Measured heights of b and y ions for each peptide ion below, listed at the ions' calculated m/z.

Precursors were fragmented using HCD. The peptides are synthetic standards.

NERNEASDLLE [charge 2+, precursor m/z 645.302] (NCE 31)
148.060 21 y1
244.093 4 b2
261.145 33 y2
357.662 6 b6++
400.194 2 b3
401.178 2 b7++
458.691 41 b8++
515.233 8 b9++
643.279 7 b5
714.317 8 b6
801.349 5 b7
916.375 100 b8
1029.460 78 b9
1046.511 3 y9
1142.544 11 b10

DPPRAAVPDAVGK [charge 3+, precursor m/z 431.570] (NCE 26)
147.113 4 y1
204.134 12 y2
213.087 14 b2
269.143 3 b5++
293.663 100 y6++
303.203 6 y3
304.661 31 b6++
343.198 1 y7++
354.195 22 b7++
374.240 14 y4
402.722 1 b8++
489.267 15 y5
492.285 2 y10++
537.278 2 b5
540.812 99 y11++
586.320 89 y6
589.338 5 y12++
608.315 36 b6
685.388 2 y7
707.383 18 b7

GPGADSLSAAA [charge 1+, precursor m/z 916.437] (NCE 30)
155.081 11 b2
283.140 25 b4
398.167 100 b5
485.199 32 b6
598.283 26 b7
685.315 16 b8
756.352 30 b9
827.389 22 b10

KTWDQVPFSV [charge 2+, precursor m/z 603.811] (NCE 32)
118.086 21 y1
205.118 67 y2
230.150 3 b2
330.161 2 b5++
352.187 8 y3
379.695 4 b6++
416.229 4 b3
428.222 5 b7++
449.239 47 y4
531.256 12 b4
548.308 6 y5
659.315 17 b5
758.383 100 b6
855.436 3 b7
1002.504 28 b8
1089.536 7 b9

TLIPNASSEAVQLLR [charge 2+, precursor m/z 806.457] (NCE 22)
215.139 13 b2
328.223 8 b3
529.346 2 y4
610.356 2 b6
642.849 100 y12++
699.391 16 y13++
915.526 1 y8
1002.558 4 y9
1073.595 2 y10
1284.691 26 y12

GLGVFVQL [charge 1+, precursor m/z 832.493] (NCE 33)
171.113 11 b2
228.134 100 b3
260.160 55 y2
327.203 58 b4
359.229 21 y3
474.271 69 b5
506.297 9 y4
573.340 28 b6
701.398 10 b7

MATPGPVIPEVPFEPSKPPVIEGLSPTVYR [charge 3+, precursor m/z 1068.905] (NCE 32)
175.119 6 y1
203.085 26 b2
304.133 18 b3
338.182 3 y2
458.207 2 b5
635.351 14 y5
654.328 3 b7
665.872 4 y12++
714.398 100 y13++
722.383 11 y6
767.412 9 b8
778.446 4 y14++
835.467 2 y7
870.488 21 y16++
892.489 20 y8
935.009 2 y17++
993.507 1 b10
1008.544 2 y18++
1021.531 13 y9
1057.070 51 y19++
1092.576 2 b11
1106.604 10 y20++
1134.615 11 y10
1171.126 2 y21++
1219.652 87 y22++
1233.684 3 y11
1276.194 10 y23++
1325.728 1 y24++
1330.737 18 y12
1402.765 3 y26++
1427.789 87 y13
1451.292 6 y27++
1555.884 2 y14
1642.916 1 y15
1739.969 21 y16

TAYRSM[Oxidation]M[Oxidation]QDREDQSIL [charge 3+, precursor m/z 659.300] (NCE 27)
132.102 27 y1
173.092 7 b2
245.186 7 y2
701.298 1 b11++
758.811 22 b12++
820.872 5 y13++
822.841 30 b13++
866.357 100 b14++
902.404 2 y14++
922.899 32 b15++
1116.445 1 b9

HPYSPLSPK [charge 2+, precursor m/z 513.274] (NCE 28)
147.113 9 y1
235.119 51 b2
244.166 56 y2
291.637 1 b5++
331.198 15 y3
398.182 2 b3
444.745 100 y8++
485.214 4 b4
541.334 14 y5
628.366 27 y6
695.351 6 b6
782.383 17 b7
791.430 43 y7
888.483 97 y8

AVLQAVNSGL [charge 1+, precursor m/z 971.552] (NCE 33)
171.113 24 b2
276.155 7 y3
284.197 24 b3
390.198 13 y4
412.255 51 b4
483.293 100 b5
489.267 5 y5
560.304 6 y6
582.361 27 b6
696.404 6 b7
783.436 6 b8

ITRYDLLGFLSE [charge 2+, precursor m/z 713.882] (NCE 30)
148.060 29 y1
215.139 2 b2
235.092 100 y2
348.177 17 y3
371.240 3 b3
466.764 4 b8++
495.245 3 y4
540.298 7 b9++
552.266 2 y5
640.356 3 b11++
649.330 14 b5
762.414 17 b6
875.499 37 b7
932.520 55 b8
1079.588 98 b9
1192.672 47 b10
1279.704 5 b11

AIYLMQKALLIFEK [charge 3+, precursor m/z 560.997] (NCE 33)
147.113 19 y1
185.128 46 b2
276.155 18 y2
325.200 2 y5++
348.192 14 b3
423.224 42 y3
424.739 3 b7++
461.276 5 b4
481.308 4 y8++
545.337 7 y9++
592.316 2 b5
610.857 44 y10++
649.392 26 y5
667.399 36 y11++
720.375 2 b6
748.931 100 y12++
762.476 17 y6
805.473 5 y13++
833.513 35 y7
848.470 10 b7
919.507 8 b8
961.608 32 y8
1032.591 3 b9
1089.667 15 y9
1220.707 16 y10
1333.791 1 y11

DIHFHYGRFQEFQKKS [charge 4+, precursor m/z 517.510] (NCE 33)
106.050 18 y1
229.118 13 b2
234.145 49 y2
319.187 8 y5++
325.656 19 b5++
362.240 12 y3
366.177 43 b3
407.188 3 b6++
434.544 6 b10+++
473.246 10 y11+++
477.558 11 b11+++
490.298 6 y4
513.246 62 b4
513.749 23 b8++
518.932 17 y12+++
526.581 3 b12+++
567.955 37 y13+++
587.283 4 b9++
613.641 100 y14+++
627.833 22 y10++
637.367 7 y5
650.305 12 b5
651.312 16 b10++
654.664 9 b15+++
709.365 41 y11++
715.834 33 b11++
766.409 3 y6
777.894 21 y12++
789.368 12 b12++
851.428 10 y13++
853.397 8 b13++